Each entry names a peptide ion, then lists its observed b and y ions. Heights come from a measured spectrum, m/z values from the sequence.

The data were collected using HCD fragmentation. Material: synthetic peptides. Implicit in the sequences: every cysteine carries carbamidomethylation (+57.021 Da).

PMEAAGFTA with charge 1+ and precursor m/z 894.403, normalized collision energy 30
191.103 9 y2
229.101 46 b2
358.143 100 b3
429.180 85 b4
466.230 3 y5
500.217 33 b5
557.239 21 b6
704.307 20 b7
805.355 9 b8

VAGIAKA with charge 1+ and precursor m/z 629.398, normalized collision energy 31
171.113 25 b2
218.150 82 y2
228.134 83 b3
289.187 100 y3
341.218 68 b4
402.271 9 y4
412.255 39 b5
459.293 29 y5
530.330 25 y6
540.350 11 b6

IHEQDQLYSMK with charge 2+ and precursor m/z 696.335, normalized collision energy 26
147.113 8 y1
251.150 63 b2
278.153 5 y2
365.185 16 y3
380.193 16 b3
508.251 5 b4
528.249 8 y4
623.278 6 b5
639.793 100 y10++
641.333 4 y5
751.337 5 b6
769.391 7 y6
864.421 9 b7
884.418 6 y7
1012.477 22 y8
1027.484 9 b8
1114.516 5 b9
1141.519 84 y9
1278.578 3 y10

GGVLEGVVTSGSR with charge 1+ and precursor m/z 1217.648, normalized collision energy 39
175.119 83 y1
214.119 89 b3
262.151 12 y2
319.172 20 y3
327.203 29 b4
406.204 39 y4
456.245 22 b5
507.252 25 y5
513.267 53 b6
606.321 17 y6
612.335 34 b7
705.389 6 y7
711.404 9 b8
762.410 100 y8
891.453 9 y9
1004.537 5 y10

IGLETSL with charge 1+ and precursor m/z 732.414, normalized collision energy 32
171.113 100 b2
219.134 46 y2
284.197 96 b3
320.182 27 y3
449.224 13 y4
514.287 22 b5
601.319 24 b6